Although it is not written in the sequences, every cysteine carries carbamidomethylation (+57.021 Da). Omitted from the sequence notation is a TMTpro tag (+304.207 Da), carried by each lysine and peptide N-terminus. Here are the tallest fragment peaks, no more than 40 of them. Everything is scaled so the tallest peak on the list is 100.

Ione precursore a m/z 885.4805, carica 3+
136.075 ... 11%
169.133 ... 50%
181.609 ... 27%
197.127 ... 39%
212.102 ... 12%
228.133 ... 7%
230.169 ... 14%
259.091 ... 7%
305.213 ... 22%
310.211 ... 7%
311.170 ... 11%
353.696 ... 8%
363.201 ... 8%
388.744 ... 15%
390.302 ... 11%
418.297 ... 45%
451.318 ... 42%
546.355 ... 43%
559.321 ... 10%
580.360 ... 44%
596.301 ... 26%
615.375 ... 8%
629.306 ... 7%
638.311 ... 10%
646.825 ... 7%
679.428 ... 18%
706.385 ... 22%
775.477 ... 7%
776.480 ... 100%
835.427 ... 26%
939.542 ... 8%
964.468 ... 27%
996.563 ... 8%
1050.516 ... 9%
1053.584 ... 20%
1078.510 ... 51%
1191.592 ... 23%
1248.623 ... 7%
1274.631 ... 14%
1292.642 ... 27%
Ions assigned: 136.075 is imm(Y), 169.133 is int(PV-CO), 197.127 is int(PV), 228.133 is int(NL), 259.091 is int(EE), 305.213 is tag ion, 310.211 is int(PVI), 388.744 is y4 2+, 390.302 is a1, 418.297 is b1, 451.318 is y1, 546.355 is b2, 580.360 is y2, 679.428 is y3, 706.385 is b3, 776.480 is y4, 835.427 is b4, 939.542 is y5, 964.468 is b5, 996.563 is y6, 1050.516 is a6, 1053.584 is y7, 1078.510 is b6, 1191.592 is b7, 1274.631 is b8-H2O, 1292.642 is b8
Possible sequences:
#1 IQCEENLTPVIGGYPVEK (near certain, 99%)
PTMs: only the fixed ones; Elemental formula: C106[13C]14H194N24[15N]4O36S; Precursor error: -3.2 ppm; Matched intensity: 81%; Bonds covered: 15 of 17; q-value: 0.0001; Protein: Cartilage-associated protein (CRTAP, O75718); Position in protein: 275-292; Measured neutral mass: 2653.420 Da; Residues whose order the peaks leave open: P9-I11

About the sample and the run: Sample organism: Homo sapiens. Sample conditions: material: Merkel cell carcinoma cells. Proteolytic enzyme: trypsin. The mass spectrometer used was Orbitrap Eclipse, with HCD as the fragmentation method.